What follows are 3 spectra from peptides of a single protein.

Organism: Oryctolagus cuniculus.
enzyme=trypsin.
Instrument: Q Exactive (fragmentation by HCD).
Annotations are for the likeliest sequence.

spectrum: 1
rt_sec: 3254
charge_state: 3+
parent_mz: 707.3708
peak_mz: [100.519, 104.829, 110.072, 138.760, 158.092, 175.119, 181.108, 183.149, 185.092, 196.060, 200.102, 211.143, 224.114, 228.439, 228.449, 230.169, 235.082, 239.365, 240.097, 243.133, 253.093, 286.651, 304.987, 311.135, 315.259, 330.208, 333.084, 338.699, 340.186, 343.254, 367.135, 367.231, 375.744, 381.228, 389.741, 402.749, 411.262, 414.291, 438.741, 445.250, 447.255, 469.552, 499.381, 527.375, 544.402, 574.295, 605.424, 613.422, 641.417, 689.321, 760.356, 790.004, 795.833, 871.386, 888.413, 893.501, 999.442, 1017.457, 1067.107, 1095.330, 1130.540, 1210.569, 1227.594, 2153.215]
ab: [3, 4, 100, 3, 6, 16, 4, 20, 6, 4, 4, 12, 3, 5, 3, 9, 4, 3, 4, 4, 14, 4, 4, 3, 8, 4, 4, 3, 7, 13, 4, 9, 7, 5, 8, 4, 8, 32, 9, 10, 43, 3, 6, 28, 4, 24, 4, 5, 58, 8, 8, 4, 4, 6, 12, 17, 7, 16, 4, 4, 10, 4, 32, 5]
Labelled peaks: y1 +R at 175.119 | y4 +AQA at 445.250 | y5 +E at 574.295 | y6 +D at 689.321 | y7 +A at 760.356 | y8 +Q at 888.413 | y9 +E at 1017.457 | y10 +L at 1130.540 | y11 +P at 1227.594 | b1 +[TMT6plex]-L at 343.254 | b2 +A at 414.291 | b3 +I at 527.375 | b4 +N at 641.417 | b5(2+) +H at 389.741 | b6 +D at 893.501 | b6(2+) at 447.255 | y1-NH3 at 158.092 | y8-NH3 at 871.386 | y9-H2O at 999.442 | y11-NH3 at 1210.569 | b5-NH3(2+) at 381.228 | b6-NH3(2+) at 438.741 | a1 at 315.259 | a3 at 499.381 | a4 at 613.422 | internal PL-CO at 183.149 | internal QA at 200.102 | internal PL at 211.143 | internal LE at 243.133 | internal HD at 253.093 | internal PLE at 340.186 | internal NHD at 367.135 | immonium H at 110.072 | whole tag at 230.169
Rank 1: [TMT6plex]-LAINHDPLEQADEAQAR
Probability correct: 99%

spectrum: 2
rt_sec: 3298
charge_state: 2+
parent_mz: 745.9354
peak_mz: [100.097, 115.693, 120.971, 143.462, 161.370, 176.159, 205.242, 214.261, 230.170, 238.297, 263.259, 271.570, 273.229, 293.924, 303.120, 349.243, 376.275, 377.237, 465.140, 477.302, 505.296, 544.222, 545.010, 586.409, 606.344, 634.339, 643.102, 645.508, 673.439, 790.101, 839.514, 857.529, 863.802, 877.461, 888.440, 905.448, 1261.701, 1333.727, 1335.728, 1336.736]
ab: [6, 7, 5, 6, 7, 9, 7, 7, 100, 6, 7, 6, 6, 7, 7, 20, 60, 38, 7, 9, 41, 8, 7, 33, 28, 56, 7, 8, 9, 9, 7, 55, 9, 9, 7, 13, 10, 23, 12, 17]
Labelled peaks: y1 +K[TMT6plex] at 376.275 | y3 +PI at 586.409 | y4 +S at 673.439 | y6 +PS at 857.529 | b1 +[TMT6plex]-F at 377.237 | b2 +Q at 505.296 | b3 +E at 634.339 | b6 +PSS at 905.448 | y6-H2O at 839.514 | b6-NH3 at 888.440 | a1 at 349.243 | a2 at 477.302 | a3 at 606.344 | a6 at 877.461 | whole tag at 230.170
Rank 1: [TMT6plex]-FQEPSSPIK[TMT6plex]
Probability correct: 99%

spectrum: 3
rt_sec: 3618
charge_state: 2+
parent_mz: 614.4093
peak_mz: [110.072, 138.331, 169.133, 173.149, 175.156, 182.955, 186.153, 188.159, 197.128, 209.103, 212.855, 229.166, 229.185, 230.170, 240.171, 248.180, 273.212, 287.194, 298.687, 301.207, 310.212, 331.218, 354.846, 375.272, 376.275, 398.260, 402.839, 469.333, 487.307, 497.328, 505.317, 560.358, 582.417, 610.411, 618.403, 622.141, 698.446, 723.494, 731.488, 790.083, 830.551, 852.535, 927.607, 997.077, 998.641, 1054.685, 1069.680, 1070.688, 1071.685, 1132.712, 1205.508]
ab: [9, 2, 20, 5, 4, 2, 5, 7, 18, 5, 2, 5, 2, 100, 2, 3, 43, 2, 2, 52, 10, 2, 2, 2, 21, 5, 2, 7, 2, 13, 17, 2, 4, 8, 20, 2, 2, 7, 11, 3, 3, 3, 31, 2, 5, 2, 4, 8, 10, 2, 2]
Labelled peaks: y1 +K[TMT6plex] at 376.275 | y2 +E at 505.317 | y3 +L at 618.403 | y4 +I at 731.488 | y5 +V at 830.551 | y6 +P at 927.607 | b1 +[TMT6plex]-A at 301.207 | b2 +P at 398.260 | b3 +V at 497.328 | b4 +I at 610.411 | b5 +L at 723.494 | b6 +E at 852.535 | y2-H2O at 487.307 | a1 at 273.212 | a3 at 469.333 | a4 at 582.417 | internal PV-CO at 169.133 | internal PV at 197.128 | internal PVI at 310.212 | whole tag at 230.170
Rank 1: [TMT6plex]-APVILEK[TMT6plex]
Probability correct: 99%

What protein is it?
Myopalladin (MYPN, G1SY79).

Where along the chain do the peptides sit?
LAINHDPLEQADEAQAR (143-159), FQEPSSPIK (701-709), APVILEK (1232-1238).

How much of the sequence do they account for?
Covered: 33 of 1381 residues = 2%.